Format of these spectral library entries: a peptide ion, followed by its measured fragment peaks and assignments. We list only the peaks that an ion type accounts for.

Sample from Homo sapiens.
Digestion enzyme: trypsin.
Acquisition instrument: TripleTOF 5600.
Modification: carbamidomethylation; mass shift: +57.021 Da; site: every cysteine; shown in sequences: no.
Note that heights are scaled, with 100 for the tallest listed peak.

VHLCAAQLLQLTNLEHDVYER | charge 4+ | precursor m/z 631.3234
86.093 Th / 100 immonium L/I
237.130 Th / 26 b2
350.216 Th / 19 b3
467.219 Th / 41 y3
510.242 Th / 32 b4
566.292 Th / 31 y4
581.285 Th / 18 b5
652.318 Th / 47 b6
681.319 Th / 43 y5
818.381 Th / 38 y6
947.417 Th / 68 y7
1060.488 Th / 38 y8
1275.617 Th / 18 y10
Confidence: very high

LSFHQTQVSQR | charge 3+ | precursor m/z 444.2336
86.097 Th / 55 immonium L/I
110.072 Th / 23 immonium H
173.133 Th / 12 a2
175.118 Th / 27 y1
201.126 Th / 17 b2
286.150 Th / 15 y2-NH3
303.180 Th / 12 y2
390.212 Th / 91 y3
413.199 Th / 22 b7-NH3++
421.716 Th / 13 b7++
457.246 Th / 12 internal QTQV
472.253 Th / 12 y4-NH3
489.282 Th / 100 y4
492.265 Th / 42 y8++
500.228 Th / 22 internal SFHQ
557.283 Th / 22 y9-NH3++
565.790 Th / 26 y9++
600.291 Th / 13 y10-H2O++
600.311 Th / 54 y5-NH3
600.801 Th / 25 y10-NH3++
609.302 Th / 67 y10++
613.322 Th / 21 b5
617.328 Th / 21 y5
696.349 Th / 17 b6-H2O
701.359 Th / 15 y6-NH3
714.363 Th / 16 b6
718.391 Th / 56 y6
828.423 Th / 41 y7-H2O
829.400 Th / 17 y7-NH3
842.426 Th / 27 b7
846.435 Th / 67 y7
Confidence: very high